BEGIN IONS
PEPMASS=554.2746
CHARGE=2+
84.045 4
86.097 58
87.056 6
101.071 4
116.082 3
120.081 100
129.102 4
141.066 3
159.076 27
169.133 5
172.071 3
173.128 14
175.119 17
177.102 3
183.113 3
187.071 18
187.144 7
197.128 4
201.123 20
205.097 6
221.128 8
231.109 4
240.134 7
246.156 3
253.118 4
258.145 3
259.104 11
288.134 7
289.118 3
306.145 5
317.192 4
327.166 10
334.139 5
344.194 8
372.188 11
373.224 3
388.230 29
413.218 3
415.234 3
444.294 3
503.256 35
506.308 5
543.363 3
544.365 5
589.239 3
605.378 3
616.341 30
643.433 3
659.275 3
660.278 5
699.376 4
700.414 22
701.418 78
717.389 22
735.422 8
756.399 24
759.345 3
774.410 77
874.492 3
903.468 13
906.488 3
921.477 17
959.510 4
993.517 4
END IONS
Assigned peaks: 175.119 -> y1, 246.156 -> y2, 317.192 -> y3, 388.230 -> y4, 503.256 -> y5, 616.341 -> y6, 717.389 -> y7, 774.410 -> y8, 921.477 -> y9, 187.071 -> b2, 334.139 -> b3, 699.376 -> y7-H2O, 756.399 -> y8-H2O, 903.468 -> y9-H2O, 159.076 -> a2, 306.145 -> a3, 177.102 -> internal FG-CO, 205.097 -> internal FG, 86.097 -> immonium L/I, 120.081 -> immonium F
Plausible peptides:
* DAFGTLDAAAR | 99%
Modified residues: none; Calculated mass: 1106.5356 Da; Precursor mass error: -0.9 ppm; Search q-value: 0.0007

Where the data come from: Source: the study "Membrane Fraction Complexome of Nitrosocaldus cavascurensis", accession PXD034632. Species sampled: Candidatus Nitrosocaldus cavascurensis. The peptides come from proteins digested with trypsin. Acquisition instrument: Q Exactive HF. Charge deconvolution was applied to those fragments whose charge was readable.